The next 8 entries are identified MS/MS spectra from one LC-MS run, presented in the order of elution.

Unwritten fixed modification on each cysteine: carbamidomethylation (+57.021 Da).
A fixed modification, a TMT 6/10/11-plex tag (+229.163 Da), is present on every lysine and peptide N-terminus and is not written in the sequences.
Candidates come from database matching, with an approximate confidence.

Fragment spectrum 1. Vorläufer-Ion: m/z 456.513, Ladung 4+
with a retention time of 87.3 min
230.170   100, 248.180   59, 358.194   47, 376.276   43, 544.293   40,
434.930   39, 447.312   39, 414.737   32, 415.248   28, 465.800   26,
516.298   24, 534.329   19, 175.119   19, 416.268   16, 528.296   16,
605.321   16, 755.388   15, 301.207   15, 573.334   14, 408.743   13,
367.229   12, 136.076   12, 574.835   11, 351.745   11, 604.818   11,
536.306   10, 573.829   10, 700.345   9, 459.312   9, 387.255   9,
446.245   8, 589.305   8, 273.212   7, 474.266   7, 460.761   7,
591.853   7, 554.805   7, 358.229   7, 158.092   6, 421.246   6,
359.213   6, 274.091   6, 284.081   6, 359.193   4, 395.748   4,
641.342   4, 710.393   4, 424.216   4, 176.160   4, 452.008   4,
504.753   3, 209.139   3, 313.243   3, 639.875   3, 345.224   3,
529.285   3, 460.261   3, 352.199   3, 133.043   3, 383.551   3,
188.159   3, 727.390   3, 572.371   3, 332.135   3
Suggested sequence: ANEPNHVELGRK selected as M+1
Reliability: 99%
Peaks accounted for:
| m/z | ion |
|---|---|
| 376.276 | y1 |
| 351.745 | y4++ |
| 416.268 | y5++ |
| 465.800 | y6++ |
| 534.329 | y7++ |
| 639.875 | y9++ |
| 301.207 | b1 |
| 415.248 | b2 |
| 544.293 | b3 |
| 641.342 | b4 |
| 755.388 | b5 |
| 572.371 | y3-NH3 |
| 273.212 | a1 |
| 387.255 | a2 |
| 516.298 | a3 |
| 727.390 | a5 |
| 452.008 | parent-NH3++++ |
| 230.170 | whole tag |

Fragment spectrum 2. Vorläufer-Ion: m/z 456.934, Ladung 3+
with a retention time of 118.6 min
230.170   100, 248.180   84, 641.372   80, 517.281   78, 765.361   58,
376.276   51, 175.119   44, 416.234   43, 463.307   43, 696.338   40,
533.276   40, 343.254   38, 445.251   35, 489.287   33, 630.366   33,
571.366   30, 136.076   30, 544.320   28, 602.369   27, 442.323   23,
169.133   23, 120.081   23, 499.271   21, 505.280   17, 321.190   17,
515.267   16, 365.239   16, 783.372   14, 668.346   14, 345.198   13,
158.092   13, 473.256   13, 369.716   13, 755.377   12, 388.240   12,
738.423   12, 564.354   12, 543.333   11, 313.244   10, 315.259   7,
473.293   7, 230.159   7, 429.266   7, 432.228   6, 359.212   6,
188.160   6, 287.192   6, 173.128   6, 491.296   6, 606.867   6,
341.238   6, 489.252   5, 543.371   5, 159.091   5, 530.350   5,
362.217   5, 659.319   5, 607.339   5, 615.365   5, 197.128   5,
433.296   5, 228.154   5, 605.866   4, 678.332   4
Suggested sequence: GETLPPVGVNR selected as M+1
Reliability: 99%
Peaks accounted for:
| m/z | ion |
|---|---|
| 175.119 | y1 |
| 445.251 | y4 |
| 544.320 | y5 |
| 641.372 | y6 |
| 321.190 | y6++ |
| 738.423 | y7 |
| 369.716 | y7++ |
| 287.192 | b1 |
| 416.234 | b2 |
| 517.281 | b3 |
| 630.366 | b4 |
| 158.092 | y1-NH3 |
| 499.271 | b3-H2O |
| 388.240 | a2 |
| 489.287 | a3 |
| 602.369 | a4 |
| 230.170 | whole tag |

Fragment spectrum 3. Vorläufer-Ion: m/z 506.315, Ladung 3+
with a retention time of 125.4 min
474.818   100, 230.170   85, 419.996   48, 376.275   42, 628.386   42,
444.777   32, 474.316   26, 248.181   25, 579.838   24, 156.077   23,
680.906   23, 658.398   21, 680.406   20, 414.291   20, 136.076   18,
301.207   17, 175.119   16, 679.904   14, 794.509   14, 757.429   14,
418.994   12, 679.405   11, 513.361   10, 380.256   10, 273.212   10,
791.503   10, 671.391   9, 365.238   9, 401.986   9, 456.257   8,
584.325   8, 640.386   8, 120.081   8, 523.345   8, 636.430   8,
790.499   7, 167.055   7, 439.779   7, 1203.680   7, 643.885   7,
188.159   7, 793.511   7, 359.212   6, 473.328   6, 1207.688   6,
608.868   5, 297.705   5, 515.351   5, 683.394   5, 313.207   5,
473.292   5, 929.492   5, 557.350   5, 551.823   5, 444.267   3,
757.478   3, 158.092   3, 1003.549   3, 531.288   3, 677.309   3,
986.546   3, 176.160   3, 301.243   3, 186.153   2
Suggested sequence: ALVDELNRK selected as M+1
Reliability: 99%
Peaks accounted for:
| m/z | ion |
|---|---|
| 376.275 | y1 |
| 380.256 | y4++ |
| 444.777 | y5++ |
| 551.823 | y7++ |
| 301.207 | b1 |
| 414.291 | b2 |
| 513.361 | b3 |
| 628.386 | b4 |
| 757.429 | b5 |
| 515.351 | y2-NH3 |
| 986.546 | y6-NH3 |
| 273.212 | a1 |
| 230.170 | whole tag |

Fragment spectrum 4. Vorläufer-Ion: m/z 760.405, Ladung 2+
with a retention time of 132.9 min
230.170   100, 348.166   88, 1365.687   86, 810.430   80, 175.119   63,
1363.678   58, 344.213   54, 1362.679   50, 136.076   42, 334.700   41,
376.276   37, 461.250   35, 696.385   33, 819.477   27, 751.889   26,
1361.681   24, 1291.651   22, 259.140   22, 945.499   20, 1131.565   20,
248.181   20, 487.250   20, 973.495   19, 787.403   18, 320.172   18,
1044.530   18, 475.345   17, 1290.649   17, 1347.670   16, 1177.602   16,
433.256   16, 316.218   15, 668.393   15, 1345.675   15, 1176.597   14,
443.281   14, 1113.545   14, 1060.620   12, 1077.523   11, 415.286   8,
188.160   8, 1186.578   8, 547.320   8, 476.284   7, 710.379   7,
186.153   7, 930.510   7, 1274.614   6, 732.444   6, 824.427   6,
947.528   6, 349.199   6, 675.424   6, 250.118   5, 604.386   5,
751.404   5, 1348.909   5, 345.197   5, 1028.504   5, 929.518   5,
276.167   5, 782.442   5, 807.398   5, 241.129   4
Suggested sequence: NVD[Dehydrated]GVNYASITR
Reliability: 85%
Peaks accounted for:
| m/z | ion |
|---|---|
| 175.119 | y1 |
| 276.167 | y2 |
| 476.284 | y4 |
| 547.320 | y5 |
| 710.379 | y6 |
| 824.427 | y7 |
| 1077.523 | y10 |
| 1176.597 | y11 |
| 344.213 | b1 |
| 443.281 | b2 |
| 696.385 | b5 |
| 810.430 | b6 |
| 973.495 | b7 |
| 1044.530 | b8 |
| 1131.565 | b9 |
| 259.140 | y2-NH3 |
| 807.398 | y7-NH3 |
| 1113.545 | b9-H2O |
| 316.218 | a1 |
| 415.286 | a2 |
| 668.393 | a5 |
| 945.499 | a7 |
| 751.404 | parent-H2O++ |
| 751.889 | parent-NH3++ |
| 136.076 | Imm-Y |
| 230.170 | whole tag |
| 1177.602 | y11 iso1 |

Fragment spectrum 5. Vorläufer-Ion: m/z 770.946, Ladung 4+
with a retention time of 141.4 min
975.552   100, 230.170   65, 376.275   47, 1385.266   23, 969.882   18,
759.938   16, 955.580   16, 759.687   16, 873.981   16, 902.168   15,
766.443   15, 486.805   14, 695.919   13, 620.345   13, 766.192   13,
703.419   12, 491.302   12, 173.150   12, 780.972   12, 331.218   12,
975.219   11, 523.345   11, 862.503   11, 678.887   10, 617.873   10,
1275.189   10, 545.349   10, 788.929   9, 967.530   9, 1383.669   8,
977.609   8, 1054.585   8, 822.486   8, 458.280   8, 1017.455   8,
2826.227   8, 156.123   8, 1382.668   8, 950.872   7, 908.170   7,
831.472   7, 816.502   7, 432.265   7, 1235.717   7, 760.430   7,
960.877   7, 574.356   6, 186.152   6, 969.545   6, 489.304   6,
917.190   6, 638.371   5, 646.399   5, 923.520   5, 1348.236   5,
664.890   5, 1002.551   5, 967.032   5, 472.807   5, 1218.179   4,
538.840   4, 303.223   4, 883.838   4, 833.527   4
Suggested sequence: TTLTGLRPGTEYGIGVSAVKEDK selected as M+1
Reliability: 99%
Peaks accounted for:
| m/z | ion |
|---|---|
| 376.275 | y1 |
| 491.302 | y2 |
| 620.345 | y3 |
| 977.609 | y4 |
| 489.304 | y4++ |
| 538.840 | y5++ |
| 574.356 | y6++ |
| 617.873 | y7++ |
| 695.919 | y9++ |
| 780.972 | y11++ |
| 862.503 | y12++ |
| 1054.585 | y16++ |
| 917.190 | y22+++ |
| 331.218 | b1 |
| 432.265 | b2 |
| 545.349 | b3 |
| 646.399 | b4 |
| 703.419 | b5 |
| 816.502 | b6 |
| 486.805 | b7++ |
| 678.887 | b11++ |
| 788.929 | b13++ |
| 873.981 | b15++ |
| 923.520 | b16++ |
| 967.032 | b17++ |
| 1002.551 | b18++ |
| 902.168 | b22+++ |
| 955.580 | b7-NH3 |
| 303.223 | a1 |
| 766.192 | parent-H2O++++ |
| 766.443 | parent-NH3++++ |
| 230.170 | whole tag |
| 967.530 | b17++ iso1 |

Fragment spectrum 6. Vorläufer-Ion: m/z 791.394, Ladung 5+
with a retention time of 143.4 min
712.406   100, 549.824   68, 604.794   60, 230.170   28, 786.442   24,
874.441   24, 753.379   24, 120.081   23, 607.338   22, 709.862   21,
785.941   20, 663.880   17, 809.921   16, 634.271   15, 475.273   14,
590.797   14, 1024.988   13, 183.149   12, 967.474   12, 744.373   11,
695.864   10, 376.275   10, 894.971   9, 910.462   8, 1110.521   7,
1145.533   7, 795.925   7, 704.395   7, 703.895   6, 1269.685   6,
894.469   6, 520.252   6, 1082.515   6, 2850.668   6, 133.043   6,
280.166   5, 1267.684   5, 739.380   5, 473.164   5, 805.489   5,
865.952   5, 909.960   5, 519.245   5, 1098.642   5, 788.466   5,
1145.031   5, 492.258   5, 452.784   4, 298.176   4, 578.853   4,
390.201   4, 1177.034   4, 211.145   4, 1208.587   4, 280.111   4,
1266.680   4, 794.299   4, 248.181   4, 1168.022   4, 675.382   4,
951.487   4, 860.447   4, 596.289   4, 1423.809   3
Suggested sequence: CEDCGKPLSIEADDNGCFPLDGHVLCRK selected as M+3
Reliability: 99%
Peaks accounted for:
| m/z | ion |
|---|---|
| 376.275 | y1 |
| 805.489 | y4 |
| 452.784 | y5++ |
| 1098.642 | y7 |
| 549.824 | y7++ |
| 607.338 | y8++ |
| 663.880 | y9++ |
| 1423.809 | y10 |
| 712.406 | y10++ |
| 475.273 | y10+++ |
| 785.941 | y11++ |
| 865.952 | y12++ |
| 894.469 | y13++ |
| 951.487 | y14++ |
| 390.201 | b1 |
| 519.245 | b2 |
| 634.271 | b3 |
| 794.299 | b4 |
| 1208.587 | b6 |
| 604.794 | b6++ |
| 709.862 | b8++ |
| 753.379 | b9++ |
| 809.921 | b10++ |
| 874.441 | b11++ |
| 909.960 | b12++ |
| 967.474 | b13++ |
| 1024.988 | b14++ |
| 1110.521 | b16++ |
| 675.382 | y3-NH3 |
| 788.466 | y4-NH3 |
| 703.895 | y10-NH3++ |
| 744.373 | b9-H2O++ |
| 183.149 | PL-CO internal |
| 211.145 | PL internal |
| 280.166 | PLS-H2O internal |
| 298.176 | PLS internal |
| 520.252 | PLDGH internal |
| 120.081 | Imm-F |
| 133.043 | Imm-C(cam) |
| 230.170 | whole tag |
| 704.395 | y10-NH3++ iso1 |
| 786.442 | y11++ iso1 |
| 894.971 | y13++ iso1 |
| 910.462 | b12++ iso1 |

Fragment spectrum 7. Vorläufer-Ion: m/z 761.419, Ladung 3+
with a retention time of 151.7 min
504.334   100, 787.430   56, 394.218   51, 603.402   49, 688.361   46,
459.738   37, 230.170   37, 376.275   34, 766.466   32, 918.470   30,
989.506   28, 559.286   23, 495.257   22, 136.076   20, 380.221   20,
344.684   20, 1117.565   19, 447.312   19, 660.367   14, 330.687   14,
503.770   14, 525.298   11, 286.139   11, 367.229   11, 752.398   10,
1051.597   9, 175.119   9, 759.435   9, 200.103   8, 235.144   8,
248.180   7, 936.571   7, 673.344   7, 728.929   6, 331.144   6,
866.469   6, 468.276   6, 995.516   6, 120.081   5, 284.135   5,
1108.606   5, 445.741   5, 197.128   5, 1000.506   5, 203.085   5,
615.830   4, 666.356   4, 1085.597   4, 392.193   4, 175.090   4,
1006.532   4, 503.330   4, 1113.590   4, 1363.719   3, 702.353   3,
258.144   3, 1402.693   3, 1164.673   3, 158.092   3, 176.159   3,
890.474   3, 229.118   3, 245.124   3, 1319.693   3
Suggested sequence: HTGYVMAQIDGLYVGAK selected as M+1
Reliability: 99%
Peaks accounted for:
| m/z | ion |
|---|---|
| 376.275 | y1 |
| 447.312 | y2 |
| 504.334 | y3 |
| 603.402 | y4 |
| 766.466 | y5 |
| 936.571 | y7 |
| 1051.597 | y8 |
| 1164.673 | y9 |
| 367.229 | b1 |
| 468.276 | b2 |
| 525.298 | b3 |
| 688.361 | b4 |
| 344.684 | b4++ |
| 787.430 | b5 |
| 394.218 | b5++ |
| 918.470 | b6 |
| 459.738 | b6++ |
| 989.506 | b7 |
| 495.257 | b7++ |
| 1117.565 | b8 |
| 559.286 | b8++ |
| 615.830 | b9++ |
| 673.344 | b10++ |
| 1402.693 | b11 |
| 660.367 | a4 |
| 759.435 | a5 |
| 890.474 | a6 |
| 175.090 | MA-CO internal |
| 200.103 | AQ internal |
| 203.085 | MA internal |
| 229.118 | ID internal |
| 286.139 | IDG internal |
| 331.144 | MAQ internal |
| 136.076 | Imm-Y |
| 230.170 | whole tag |

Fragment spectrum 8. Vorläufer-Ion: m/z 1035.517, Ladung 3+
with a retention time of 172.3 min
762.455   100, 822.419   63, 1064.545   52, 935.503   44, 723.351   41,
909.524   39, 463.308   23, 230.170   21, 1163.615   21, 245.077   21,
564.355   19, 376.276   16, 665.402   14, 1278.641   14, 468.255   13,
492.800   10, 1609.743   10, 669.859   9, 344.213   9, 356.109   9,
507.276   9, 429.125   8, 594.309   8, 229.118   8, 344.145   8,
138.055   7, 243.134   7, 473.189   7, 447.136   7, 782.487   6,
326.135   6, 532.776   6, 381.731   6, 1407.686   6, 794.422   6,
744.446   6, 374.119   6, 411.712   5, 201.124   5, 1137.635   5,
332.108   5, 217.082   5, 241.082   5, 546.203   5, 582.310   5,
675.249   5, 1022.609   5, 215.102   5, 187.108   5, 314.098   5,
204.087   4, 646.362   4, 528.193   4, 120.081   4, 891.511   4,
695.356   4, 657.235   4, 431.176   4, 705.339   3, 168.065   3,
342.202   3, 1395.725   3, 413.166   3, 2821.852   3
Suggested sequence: NYSEVIEVDESDVEEDIFPTTSK selected as M+1
Reliability: 99%
Peaks accounted for:
| m/z | ion |
|---|---|
| 376.276 | y1 |
| 463.308 | y2 |
| 564.355 | y3 |
| 665.402 | y4 |
| 762.455 | y5 |
| 381.731 | y5++ |
| 909.524 | y6 |
| 1022.609 | y7 |
| 1137.635 | y8 |
| 1395.725 | y10 |
| 344.213 | b1 |
| 507.276 | b2 |
| 594.309 | b3 |
| 723.351 | b4 |
| 822.419 | b5 |
| 935.503 | b6 |
| 1064.545 | b7 |
| 1163.615 | b8 |
| 1278.641 | b9 |
| 1407.686 | b10 |
| 1609.743 | b12 |
| 744.446 | y5-H2O |
| 891.511 | y6-H2O |
| 705.339 | b4-H2O |
| 695.356 | a4 |
| 794.422 | a5 |
| 187.108 | VD-CO internal |
| 201.124 | EV-CO internal |
| 215.102 | VD internal |
| 217.082 | SE internal |
| 229.118 | EV internal |
| 243.134 | IE internal |
| 245.077 | DE internal |
| 314.098 | DES-H2O internal |
| 326.135 | EVD-H2O internal |
| 332.108 | DES internal |
| 342.202 | EVI internal |
| 344.145 | EVD internal |
| 356.109 | EED-H2O internal |
| 374.119 | EED internal |
| 431.176 | VDES internal |
| 447.136 | DESD internal |
| 473.189 | EVDE internal |
| 120.081 | Imm-F |
| 230.170 | whole tag |

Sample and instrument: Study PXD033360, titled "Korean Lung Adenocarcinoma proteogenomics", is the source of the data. Sample source (organism): Homo sapiens. Sample details: material: lung tissue; clinical group: never-smoker lung adenocarcinoma without EGFR or ALK alteration; extract: tryptic peptides, high-pH reversed-phase fraction, global proteome; fraction: 9. Proteolysis: trypsin. Run on Q Exactive, fragmented with HCD.